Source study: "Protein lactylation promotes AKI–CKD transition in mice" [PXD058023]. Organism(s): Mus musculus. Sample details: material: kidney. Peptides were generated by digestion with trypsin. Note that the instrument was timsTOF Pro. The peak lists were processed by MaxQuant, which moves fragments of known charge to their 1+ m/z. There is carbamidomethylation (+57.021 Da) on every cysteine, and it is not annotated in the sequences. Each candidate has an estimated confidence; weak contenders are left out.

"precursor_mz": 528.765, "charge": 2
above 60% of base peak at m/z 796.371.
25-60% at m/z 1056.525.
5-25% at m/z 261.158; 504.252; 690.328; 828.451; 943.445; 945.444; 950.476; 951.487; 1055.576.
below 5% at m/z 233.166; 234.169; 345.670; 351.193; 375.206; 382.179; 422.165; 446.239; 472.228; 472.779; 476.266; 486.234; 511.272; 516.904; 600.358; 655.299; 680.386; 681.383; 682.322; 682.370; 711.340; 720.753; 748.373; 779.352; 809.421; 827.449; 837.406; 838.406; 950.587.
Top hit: LFANYAGK[hydroxyisobutyryl]S
Match probability: 0.45
Other candidates: none of these 0.55
Precursor neutral mass: 1055.515 Da
What each peak is: a2+ (233.166), b2+ (261.158), b4+ (446.239), y8++ (472.228), y7-NH3+ (779.352), y7+ (796.371), y8+ (943.445), b8+ (951.487), p+ (1056.525)